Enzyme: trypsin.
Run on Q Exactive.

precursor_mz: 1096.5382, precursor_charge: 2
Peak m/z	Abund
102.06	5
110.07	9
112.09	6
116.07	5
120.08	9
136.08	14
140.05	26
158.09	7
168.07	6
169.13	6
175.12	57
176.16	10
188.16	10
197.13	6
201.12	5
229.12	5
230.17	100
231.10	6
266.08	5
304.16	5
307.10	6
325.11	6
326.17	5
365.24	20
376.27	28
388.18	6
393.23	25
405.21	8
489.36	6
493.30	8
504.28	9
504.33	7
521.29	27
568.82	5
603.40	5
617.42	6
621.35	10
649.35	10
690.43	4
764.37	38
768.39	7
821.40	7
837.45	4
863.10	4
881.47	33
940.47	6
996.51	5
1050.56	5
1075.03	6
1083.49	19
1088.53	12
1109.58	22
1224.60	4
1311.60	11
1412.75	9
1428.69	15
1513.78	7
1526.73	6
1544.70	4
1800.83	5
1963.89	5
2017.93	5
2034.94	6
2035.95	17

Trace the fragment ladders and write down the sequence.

Precursor m/z = 1096.5382, charge = 2+, neutral mass = 2191.062 Da.

Series: y; read from: C-terminus; start: water plus a proton (19.018):
y1 175.12: +156.10 = R
y2 304.16: +129.04 = E
y3 405.21: +101.05 = T
y4 504.28: +99.07 = V
y6 768.39: +264.11 = possibly T + Y
y7 881.47: +113.08 = L/I
y9 1109.58: +228.11 = possibly D + L/I, or E + V, or M + P
y10 1224.60: +115.02 = D
y12 1428.69: +204.09 = possibly F + G
Step from the last y ion to MH+: 763.38 = a gap (residues unknown)

b series, read from the N-terminus, starting from a proton (1.007):
b1 393.23: +392.22 = Y with the terminal +229.16
b2 521.29: +128.06 = Q
b3 649.35: +128.06 = Q
b4 764.37: +115.02 = D
b5 821.40: +57.03 = G
b7 1083.49: +262.09 = possibly D + F, or M + M
b9 1311.60: +228.11 = possibly D + L/I, or E + V, or M + P

Given the precursor mass, the b ion at 821.40 and the y ion at 1224.60 break bonds that are 147.08 apart: F

Result: (tmt)-YQQDGFD(228.11 Da)L(264.11 Da)VTER, incomplete where a mass is shown. I and L are not distinguished.

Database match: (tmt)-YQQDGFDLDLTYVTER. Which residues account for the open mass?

LD weighs 228.111, for the gap of 228.11.
TY weighs 264.111, for the gap of 264.11.
Peptide mass: 2191.064 Da (calculated).

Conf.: 0.99
Matched peaks: E immonium 102.06, R-NH3 immonium 112.09, F immonium 120.08, Y immonium 136.08, y1-NH3 158.09, y1 175.12, internal VT 201.12, internal DL 229.12, cleaved tag 230.17, internal TE 231.10, y2 304.16, a1 365.24, y3-NH3 388.18, b1 393.23, y3 405.21, a2 493.30, y4 504.28, b2 521.29, a3 621.35, b3 649.35, b4 764.37, y6 768.39, b5 821.40, y7 881.47, b7 1083.49, y9 1109.58, y10 1224.60, b9 1311.60, y12 1428.69